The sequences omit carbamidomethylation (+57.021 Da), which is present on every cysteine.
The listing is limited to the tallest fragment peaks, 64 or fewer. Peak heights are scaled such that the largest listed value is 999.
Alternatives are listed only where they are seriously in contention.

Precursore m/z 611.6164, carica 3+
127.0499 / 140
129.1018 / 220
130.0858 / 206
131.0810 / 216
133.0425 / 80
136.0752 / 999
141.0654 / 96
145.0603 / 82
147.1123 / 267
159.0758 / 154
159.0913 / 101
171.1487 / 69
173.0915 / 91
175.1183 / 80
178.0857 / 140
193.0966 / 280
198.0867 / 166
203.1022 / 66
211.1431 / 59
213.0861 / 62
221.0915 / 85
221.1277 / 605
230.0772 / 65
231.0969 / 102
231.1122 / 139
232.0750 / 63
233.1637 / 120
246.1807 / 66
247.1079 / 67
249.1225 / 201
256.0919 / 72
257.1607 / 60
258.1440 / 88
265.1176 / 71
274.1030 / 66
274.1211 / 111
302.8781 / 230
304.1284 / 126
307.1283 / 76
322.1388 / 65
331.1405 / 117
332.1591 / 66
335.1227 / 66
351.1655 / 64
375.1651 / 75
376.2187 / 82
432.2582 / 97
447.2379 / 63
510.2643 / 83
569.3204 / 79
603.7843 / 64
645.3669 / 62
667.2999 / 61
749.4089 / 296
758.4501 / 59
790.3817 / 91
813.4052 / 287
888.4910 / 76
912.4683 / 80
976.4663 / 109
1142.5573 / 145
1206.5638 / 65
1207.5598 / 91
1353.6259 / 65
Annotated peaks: [(129.10, "y1-H2O"), (130.09, "y1-NH3"), (131.08, "a2"), (136.08, "immonium Y"), (141.07, "b2-H2O"), (147.11, "y1"), (159.08, "b2"), (159.09, "immonium W"), (198.09, "b3-H2O"), (246.18, "y2"), (304.13, "internal GYT-H2O"), (322.14, "internal GYT"), (432.26, "y3"), (569.32, "y4"), (603.78, "y9²⁺"), (667.30, "internal PM[Oxidation]HWV"), (749.41, "y6-CH4SO"), (813.41, "y6"), (912.47, "y7-CH4SO"), (976.47, "y7"), (1142.56, "y9-CH4SO"), (1206.56, "y9"), (1207.56, "y9 M+1"), (1353.63, "y10")]
Match: ASGYTFTEYPM[Oxidation]HWVK, 0.99
Elemental formula: C86H117N19O24S
Monoisotopic mass: 1831.8240 Da
Cleavages seen: 9 of 14
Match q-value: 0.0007

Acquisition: The origin of the sample is Mus musculus. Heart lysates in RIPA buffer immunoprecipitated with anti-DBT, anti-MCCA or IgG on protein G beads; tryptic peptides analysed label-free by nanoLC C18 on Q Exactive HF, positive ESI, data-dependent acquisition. Experimental condition: genotype: wild type; treatment: IgG control pull-down. Proteins were digested with trypsin. The method of fragmentation was HCD.